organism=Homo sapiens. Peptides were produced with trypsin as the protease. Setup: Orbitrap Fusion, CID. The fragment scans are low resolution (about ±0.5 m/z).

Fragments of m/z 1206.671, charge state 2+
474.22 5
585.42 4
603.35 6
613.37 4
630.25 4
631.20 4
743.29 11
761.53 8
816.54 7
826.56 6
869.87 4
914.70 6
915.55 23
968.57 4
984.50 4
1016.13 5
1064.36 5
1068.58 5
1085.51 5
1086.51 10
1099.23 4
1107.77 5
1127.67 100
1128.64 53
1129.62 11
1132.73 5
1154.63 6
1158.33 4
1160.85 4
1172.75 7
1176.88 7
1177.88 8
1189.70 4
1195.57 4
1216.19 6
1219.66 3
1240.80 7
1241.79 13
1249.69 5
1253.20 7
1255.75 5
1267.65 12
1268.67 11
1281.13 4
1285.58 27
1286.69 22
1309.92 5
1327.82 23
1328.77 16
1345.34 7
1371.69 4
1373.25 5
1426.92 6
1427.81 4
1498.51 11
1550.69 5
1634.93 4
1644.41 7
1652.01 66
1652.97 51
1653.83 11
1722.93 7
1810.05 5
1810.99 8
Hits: {"TPSFGISAPQVSIPDVNVNLK[+229.1629]": "99%"}
Elemental formula: C106[13C]4H179N26[15N]O33
Calculated monoisotopic mass: 2411.3263 Da
Share of listed intensity explained: 69%
Backbone bonds with an ion: 10 of 20
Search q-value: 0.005
Taxon: Homo sapiens
Precursor neutral mass: 2411.327 Da
Assigned peaks:
816.54	y5
915.55	y6
1127.67	y8
1240.80	y9
1327.82	y10
1426.92	y11
1652.01	y13
826.56	y13(2+)
1722.93	y14
1064.36	y18(2+)
1107.77	y19(2+)
761.53	b8
1085.51	b11
1172.75	b12
1285.58	b13
1309.92	y10-18
1634.93	y13-17
743.29	b8-18
968.57	b10-18
1068.58	b11-17
1154.63	b12-18
1267.65	b13-18
1128.64	y8+i
1286.69	b13+i
1328.77	y10+i
1427.81	y11+i
1652.97	y13+i